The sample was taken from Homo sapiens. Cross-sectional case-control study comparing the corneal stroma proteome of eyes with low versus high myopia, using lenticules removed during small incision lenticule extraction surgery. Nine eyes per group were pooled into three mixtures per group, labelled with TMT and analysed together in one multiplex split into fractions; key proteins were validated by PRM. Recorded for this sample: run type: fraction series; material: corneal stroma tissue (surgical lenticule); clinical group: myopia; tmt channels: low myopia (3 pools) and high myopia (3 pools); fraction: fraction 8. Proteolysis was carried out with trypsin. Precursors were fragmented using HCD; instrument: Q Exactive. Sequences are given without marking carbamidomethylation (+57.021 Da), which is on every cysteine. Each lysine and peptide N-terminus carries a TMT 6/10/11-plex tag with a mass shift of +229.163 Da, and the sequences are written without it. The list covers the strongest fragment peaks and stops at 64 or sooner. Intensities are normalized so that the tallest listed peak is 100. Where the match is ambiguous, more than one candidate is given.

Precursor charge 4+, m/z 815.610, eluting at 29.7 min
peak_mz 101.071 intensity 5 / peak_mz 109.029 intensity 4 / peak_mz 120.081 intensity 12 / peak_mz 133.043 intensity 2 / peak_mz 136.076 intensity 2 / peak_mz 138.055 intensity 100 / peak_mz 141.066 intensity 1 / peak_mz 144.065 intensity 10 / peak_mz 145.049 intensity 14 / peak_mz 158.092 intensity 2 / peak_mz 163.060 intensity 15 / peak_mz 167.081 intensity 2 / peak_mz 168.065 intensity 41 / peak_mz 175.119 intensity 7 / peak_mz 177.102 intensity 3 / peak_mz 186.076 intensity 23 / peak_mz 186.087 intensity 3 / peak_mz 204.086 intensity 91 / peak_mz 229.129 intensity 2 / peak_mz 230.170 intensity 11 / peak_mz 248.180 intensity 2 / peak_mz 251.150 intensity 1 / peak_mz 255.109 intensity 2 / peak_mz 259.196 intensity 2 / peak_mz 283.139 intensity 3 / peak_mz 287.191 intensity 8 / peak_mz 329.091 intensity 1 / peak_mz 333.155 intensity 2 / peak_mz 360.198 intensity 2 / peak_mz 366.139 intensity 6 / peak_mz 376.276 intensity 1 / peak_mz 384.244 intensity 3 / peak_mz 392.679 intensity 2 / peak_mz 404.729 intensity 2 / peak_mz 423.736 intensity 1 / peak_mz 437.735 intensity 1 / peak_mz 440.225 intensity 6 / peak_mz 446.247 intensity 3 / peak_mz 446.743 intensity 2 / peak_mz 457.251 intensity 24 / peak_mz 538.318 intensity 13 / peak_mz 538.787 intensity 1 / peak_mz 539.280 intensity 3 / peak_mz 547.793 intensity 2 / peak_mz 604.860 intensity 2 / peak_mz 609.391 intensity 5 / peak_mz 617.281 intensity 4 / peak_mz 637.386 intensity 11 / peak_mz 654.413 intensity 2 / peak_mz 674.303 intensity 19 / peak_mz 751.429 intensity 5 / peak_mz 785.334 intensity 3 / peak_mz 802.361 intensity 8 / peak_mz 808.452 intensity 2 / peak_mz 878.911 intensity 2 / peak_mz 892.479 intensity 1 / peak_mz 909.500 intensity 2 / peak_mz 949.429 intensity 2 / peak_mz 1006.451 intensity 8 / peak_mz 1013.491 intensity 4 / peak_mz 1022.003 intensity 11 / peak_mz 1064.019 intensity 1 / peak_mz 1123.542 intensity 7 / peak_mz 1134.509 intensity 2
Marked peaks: y1 +R = 175.119; y3 +GQ = 360.198; y4 +P = 457.251; y4²⁺ = 229.129; y5 +C = 617.281; y6 +G = 674.303; y7 +Q = 802.361; y8 +F = 949.429; y9 +G = 1006.451; y10 +Q = 1134.509; y17²⁺ = 878.911; b1 +G = 287.191; b2 +P = 384.244; b4 +PG = 538.318; b5 +V = 637.386; b6 +N = 751.429; b7 +G = 808.452; b8 +T = 909.500; y1-NH3 = 158.092; y4-NH3 = 440.225; y7-NH3 = 785.334; b8-NH3 = 892.479; a1 = 259.196; a5 = 609.391; HexNAc fragment = 138.055; HexNAc fragment = 144.065; HexNAc-2H2O = 168.065; HexNAc-H2O = 186.076; HexNAc = 204.086; HexHexNAc = 366.139; Y0²⁺ = 1022.003; Y1²⁺ = 1123.542; QG internal = 186.087; PGQ internal = 283.139; QGF internal = 333.155; immonium Q = 101.071; immonium F = 120.081; immonium C(cam) = 133.043; cleaved tag = 230.170
Call: GPPGVN(+1216.42)GTQGFQGCPGQR, 0.90
Modifications: an N-glycan of composition HexNAc2Hex5 on N6; Explained intensity: 86%; Species: Homo sapiens; Neutral mass: 3258.411 Da